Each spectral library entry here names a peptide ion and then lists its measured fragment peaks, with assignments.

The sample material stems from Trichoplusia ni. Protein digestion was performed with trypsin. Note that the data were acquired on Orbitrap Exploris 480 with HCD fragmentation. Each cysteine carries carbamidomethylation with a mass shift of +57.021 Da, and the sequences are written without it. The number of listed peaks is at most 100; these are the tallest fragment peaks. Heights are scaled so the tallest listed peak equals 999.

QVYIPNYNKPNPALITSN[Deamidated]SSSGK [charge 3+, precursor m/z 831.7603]
128.67 | 25
129.07 | 29
129.10 | 175 <y1-H2O>
130.09 | 28 <y1-NH3>
136.08 | 633 <imm. Y>
138.09 | 55
147.11 | 52 <y1>
152.82 | 25
155.12 | 50
167.08 | 28
169.10 | 32 <int PA>
173.40 | 24
182.13 | 141
183.11 | 286
200.14 | 701 <a2>
204.14 | 80 <y2>
210.13 | 104 <b2-H2O>
211.11 | 51 <b2-NH3>
212.10 | 294 <int PN>
226.12 | 60
228.14 | 610 <b2>
243.15 | 56 <int NK>
249.16 | 139
278.12 | 74 <int NY>
282.18 | 34 <int PAL>
291.17 | 68 <y3>
331.63 | 26
346.18 | 48
363.20 | 32 <a3>
369.93 | 24
373.19 | 380 <b3-H2O>
374.17 | 172 <b3-NH3>
375.17 | 126 <int PNY>
378.20 | 83 <y4>
389.18 | 28
391.20 | 639 <b3>
392.16 | 35 <int NYN>
406.21 | 40 <int YNK>
436.26 | 26
458.28 | 75
459.27 | 75
461.22 | 40
465.23 | 315 <y5>
472.19 | 28
476.29 | 49 <a4>
486.27 | 147 <b4-H2O>
489.21 | 175 <int PNYN>
490.21 | 28
493.28 | 43 <int PNPAL>
504.29 | 93 <b4>
508.60 | 26
555.30 | 73
580.26 | 154 <y6>
600.28 | 132
606.37 | 29 <int PNPALI>
617.31 | 262 <int PNYNK>
662.37 | 30
664.34 | 39
667.29 | 192 <y7>
697.37 | 26 <b6-H2O>
714.36 | 39 <int PNYNKP>
750.33 | 40 <y8-H2O>
751.40 | 67 <y15^2+>
768.34 | 485 <y8>
783.40 | 73
800.41 | 45
811.38 | 27
825.76 | 77 <precursor-H2O^3+>
828.41 | 144
863.41 | 96 <y9-H2O>
881.43 | 320 <y9>
889.96 | 93 <y17^2+>
946.98 | 69 <y18^2+>
952.30 | 31
974.47 | 31
978.49 | 39
986.50 | 57 <y19-H2O^2+>
987.00 | 174 <y19-NH3^2+>
994.51 | 154 <y10>
995.50 | 999 <y19^2+>
996.13 | 44
1011.57 | 37
1052.05 | 56 <y20^2+>
1066.57 | 31
1092.57 | 40
1109.58 | 118
1133.57 | 63 <y21^2+>
1134.08 | 102 <y21^2+ isotope>
1162.60 | 297 <y12>
1222.67 | 130
1276.64 | 32 <y13>
1277.66 | 37
1314.67 | 32
1355.68 | 49 <y14-H2O>
1373.70 | 626 <y14>
1501.80 | 49 <y15>
1525.78 | 53
1526.78 | 84
1540.55 | 35
1616.85 | 56
Confidence: 0.99